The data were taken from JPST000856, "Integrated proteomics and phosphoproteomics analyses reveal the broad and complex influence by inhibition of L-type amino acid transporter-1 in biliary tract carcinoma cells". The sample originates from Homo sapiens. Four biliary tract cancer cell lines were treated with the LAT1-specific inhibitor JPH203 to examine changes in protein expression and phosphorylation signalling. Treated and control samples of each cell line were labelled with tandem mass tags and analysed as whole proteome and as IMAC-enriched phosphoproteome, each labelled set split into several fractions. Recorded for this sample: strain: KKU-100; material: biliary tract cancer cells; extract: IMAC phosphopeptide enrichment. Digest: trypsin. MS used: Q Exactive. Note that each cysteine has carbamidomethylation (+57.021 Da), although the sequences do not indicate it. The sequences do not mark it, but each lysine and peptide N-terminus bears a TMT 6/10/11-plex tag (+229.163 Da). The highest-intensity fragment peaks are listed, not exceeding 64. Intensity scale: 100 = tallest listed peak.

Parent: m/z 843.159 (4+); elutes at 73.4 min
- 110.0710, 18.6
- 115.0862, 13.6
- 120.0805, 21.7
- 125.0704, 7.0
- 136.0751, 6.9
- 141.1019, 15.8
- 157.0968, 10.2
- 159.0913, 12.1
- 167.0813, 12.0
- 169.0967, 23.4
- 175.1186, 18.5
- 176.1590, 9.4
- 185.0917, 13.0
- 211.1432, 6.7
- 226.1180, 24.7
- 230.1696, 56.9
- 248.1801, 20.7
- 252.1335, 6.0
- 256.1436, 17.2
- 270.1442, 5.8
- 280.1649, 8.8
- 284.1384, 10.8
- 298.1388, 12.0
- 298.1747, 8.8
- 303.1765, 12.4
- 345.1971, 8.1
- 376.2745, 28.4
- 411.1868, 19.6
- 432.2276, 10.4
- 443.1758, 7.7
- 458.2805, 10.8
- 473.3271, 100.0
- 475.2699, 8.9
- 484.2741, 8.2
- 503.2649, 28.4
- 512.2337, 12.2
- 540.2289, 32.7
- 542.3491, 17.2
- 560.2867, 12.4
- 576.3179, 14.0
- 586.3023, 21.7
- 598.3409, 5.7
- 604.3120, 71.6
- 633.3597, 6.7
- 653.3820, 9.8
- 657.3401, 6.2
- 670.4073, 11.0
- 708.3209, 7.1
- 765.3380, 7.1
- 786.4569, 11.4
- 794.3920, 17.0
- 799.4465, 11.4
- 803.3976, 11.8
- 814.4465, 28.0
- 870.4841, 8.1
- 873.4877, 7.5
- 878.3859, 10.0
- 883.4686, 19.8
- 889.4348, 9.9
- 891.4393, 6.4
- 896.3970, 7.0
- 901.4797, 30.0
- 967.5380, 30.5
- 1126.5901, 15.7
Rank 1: DSATPLSPQPPSEEPATSPWPAEQS[Phospho]PK
How sure: almost certain, 99%
Other candidates: none
Chemical formula: C140[13C]8H228N33[15N]2O52P | Monoisotopic mass: 3368.6219 Da | Share of listed intensity explained: 75% | Backbone bonds with an ion: 9 of 26 | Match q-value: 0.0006 | Species: Homo sapiens | Precursor neutral mass: 3368.607 Da
Labelled peaks: internal PA-CO 141.1019; internal SP-CO 157.0968; W immonium 159.0913; internal SP-H2O 167.0813; internal PA 169.0967; internal SP 185.0917; internal PL 211.1432; internal PQ 226.1180; tag ion 230.1696; internal ATP-H2O 252.1335; internal PW-CO 256.1436; internal ATP 270.1442; internal PLS-H2O 280.1649; internal PW 284.1384; internal EPA 298.1388; internal PLS 298.1747; b1 345.1971; y1 376.2745; internal PPSE 411.1868; b2 432.2276; internal PSEE 443.1758; y2 473.3271; a3 475.2699; y7-H3PO4^2 484.2741; b3 503.2649; internal PPSEE 540.2289; y3-H3PO4 542.3491; a4 576.3179; b4-H2O 586.3023; b4 604.3120; y4-H3PO4 670.4073; a6 786.4569; y5-H3PO4 799.4465; b6 814.4465; y6-H3PO4 870.4841; a7 873.4877; b7-H2O 883.4686; b7 901.4797; y7-H3PO4 967.5380; b9 1126.5901